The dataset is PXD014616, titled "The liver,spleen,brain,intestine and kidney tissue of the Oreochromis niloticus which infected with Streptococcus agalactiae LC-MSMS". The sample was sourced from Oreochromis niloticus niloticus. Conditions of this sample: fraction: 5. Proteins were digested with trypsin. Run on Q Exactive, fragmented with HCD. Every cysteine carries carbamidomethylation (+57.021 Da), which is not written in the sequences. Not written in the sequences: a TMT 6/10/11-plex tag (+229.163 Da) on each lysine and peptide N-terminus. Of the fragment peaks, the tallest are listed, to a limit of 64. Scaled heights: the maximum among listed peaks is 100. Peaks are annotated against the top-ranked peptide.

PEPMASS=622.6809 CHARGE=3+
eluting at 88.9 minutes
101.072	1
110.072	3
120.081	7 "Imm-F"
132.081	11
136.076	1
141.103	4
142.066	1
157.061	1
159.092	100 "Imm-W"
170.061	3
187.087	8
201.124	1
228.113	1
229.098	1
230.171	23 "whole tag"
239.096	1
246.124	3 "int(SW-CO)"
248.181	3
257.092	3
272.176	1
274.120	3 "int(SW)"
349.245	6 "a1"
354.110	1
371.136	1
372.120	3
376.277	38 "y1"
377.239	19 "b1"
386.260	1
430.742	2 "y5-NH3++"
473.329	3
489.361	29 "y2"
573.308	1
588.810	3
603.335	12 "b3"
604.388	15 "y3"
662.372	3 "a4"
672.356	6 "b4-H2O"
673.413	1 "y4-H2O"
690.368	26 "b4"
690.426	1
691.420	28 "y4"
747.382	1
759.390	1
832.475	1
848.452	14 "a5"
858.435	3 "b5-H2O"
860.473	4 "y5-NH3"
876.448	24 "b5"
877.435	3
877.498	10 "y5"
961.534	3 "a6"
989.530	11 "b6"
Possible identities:
1. FPESWLWSDIK (near certain)
Molecular formula: C85[13C]8H134N16[15N]2O22
Mass error: +4.3 ppm
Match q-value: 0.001
Precursor neutral mass: 1865.021 Da
Order not shown by the fragments: P2-E3